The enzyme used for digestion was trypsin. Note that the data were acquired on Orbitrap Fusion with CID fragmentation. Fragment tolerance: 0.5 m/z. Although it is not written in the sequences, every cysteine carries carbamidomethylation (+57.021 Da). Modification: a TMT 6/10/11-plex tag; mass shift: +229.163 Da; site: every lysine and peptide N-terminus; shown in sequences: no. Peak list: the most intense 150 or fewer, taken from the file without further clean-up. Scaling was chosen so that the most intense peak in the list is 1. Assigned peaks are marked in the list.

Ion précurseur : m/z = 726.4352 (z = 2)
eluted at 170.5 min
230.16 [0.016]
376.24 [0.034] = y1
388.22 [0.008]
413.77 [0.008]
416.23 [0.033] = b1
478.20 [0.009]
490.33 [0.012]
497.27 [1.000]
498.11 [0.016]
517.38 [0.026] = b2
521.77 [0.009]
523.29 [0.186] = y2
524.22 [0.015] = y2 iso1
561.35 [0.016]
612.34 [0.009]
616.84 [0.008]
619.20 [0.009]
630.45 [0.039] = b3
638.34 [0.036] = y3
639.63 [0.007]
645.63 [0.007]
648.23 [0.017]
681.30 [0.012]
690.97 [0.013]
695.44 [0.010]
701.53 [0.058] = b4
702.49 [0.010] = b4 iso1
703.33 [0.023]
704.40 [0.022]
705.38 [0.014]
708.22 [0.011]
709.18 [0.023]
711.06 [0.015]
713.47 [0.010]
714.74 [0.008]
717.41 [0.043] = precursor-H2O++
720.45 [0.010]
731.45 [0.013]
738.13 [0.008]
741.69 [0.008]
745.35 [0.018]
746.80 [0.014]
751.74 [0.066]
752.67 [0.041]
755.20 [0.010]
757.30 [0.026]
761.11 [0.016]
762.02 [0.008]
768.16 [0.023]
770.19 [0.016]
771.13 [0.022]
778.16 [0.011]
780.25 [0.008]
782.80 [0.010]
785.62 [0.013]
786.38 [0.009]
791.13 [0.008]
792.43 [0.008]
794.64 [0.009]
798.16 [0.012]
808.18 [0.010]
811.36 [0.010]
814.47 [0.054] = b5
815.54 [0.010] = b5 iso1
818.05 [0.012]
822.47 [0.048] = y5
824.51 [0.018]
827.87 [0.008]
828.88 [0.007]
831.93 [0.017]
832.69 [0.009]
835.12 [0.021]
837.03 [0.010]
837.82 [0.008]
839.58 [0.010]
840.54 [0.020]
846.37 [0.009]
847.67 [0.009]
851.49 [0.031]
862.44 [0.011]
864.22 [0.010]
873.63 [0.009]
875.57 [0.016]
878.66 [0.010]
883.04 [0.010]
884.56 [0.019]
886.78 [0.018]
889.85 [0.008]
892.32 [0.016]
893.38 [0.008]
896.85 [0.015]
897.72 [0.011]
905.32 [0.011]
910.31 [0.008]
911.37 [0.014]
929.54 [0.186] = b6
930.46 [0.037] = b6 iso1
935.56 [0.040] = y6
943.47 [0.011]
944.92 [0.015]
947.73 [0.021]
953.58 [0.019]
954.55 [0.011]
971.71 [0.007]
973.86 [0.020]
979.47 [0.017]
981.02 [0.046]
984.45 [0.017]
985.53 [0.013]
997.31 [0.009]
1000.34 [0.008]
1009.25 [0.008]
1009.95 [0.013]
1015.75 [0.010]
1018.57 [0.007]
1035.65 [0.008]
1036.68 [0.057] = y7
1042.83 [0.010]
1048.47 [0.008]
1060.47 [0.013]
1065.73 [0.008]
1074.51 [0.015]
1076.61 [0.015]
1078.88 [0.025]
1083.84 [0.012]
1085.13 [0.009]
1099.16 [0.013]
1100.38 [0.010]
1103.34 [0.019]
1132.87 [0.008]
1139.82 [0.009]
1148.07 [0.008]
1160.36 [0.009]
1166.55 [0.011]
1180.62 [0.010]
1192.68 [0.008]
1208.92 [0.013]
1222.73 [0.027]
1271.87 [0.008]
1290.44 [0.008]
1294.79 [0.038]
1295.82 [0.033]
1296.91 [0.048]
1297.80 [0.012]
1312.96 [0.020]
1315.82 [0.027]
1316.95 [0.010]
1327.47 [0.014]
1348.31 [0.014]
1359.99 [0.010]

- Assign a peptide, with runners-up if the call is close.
  WTLALDFK, probability 0.99

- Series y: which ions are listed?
  y1, y2, y3, y5, y6 and y7.

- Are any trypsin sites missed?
  The peptide contains none.